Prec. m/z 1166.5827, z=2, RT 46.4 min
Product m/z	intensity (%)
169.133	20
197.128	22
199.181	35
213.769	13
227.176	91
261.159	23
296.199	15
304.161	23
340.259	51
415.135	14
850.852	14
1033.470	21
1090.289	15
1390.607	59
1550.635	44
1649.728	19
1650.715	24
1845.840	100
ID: ILLFPVVC(cam)PEMWTNNVDER - strong, 90%
Modifications: carbamidomethylation on C8; Molecular formula: C105H162N26O30S2; Mass error: +5.0 ppm; Bond coverage: 7 of 18; Precursor neutral mass: 2331.151 Da
Marked peaks: int(PV-CO) = 169.13, int(PV) = 197.13, a2 = 199.18, b2 = 227.18, int(LF) = 261.16, int(PVV) = 296.20, y2 = 304.16, b3 = 340.26, y8 = 1033.47, y11 = 1390.61, y12 = 1550.64, y15 = 1845.84

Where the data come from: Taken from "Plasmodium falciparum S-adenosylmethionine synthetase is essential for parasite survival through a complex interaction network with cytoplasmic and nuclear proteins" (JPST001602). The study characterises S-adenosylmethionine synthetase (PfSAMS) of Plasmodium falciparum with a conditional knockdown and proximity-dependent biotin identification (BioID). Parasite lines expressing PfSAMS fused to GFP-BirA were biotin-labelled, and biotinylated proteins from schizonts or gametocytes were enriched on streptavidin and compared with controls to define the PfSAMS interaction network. Recorded for this sample: organism: Plasmodium falciparum; strain: NF54; extract: streptavidin pull-down of biotinylated proteins; method: nanoLC-MS/MS Orbitrap Exploris 480 DDA positive mode. Cleavage enzyme: trypsin. The method of fragmentation was HCD.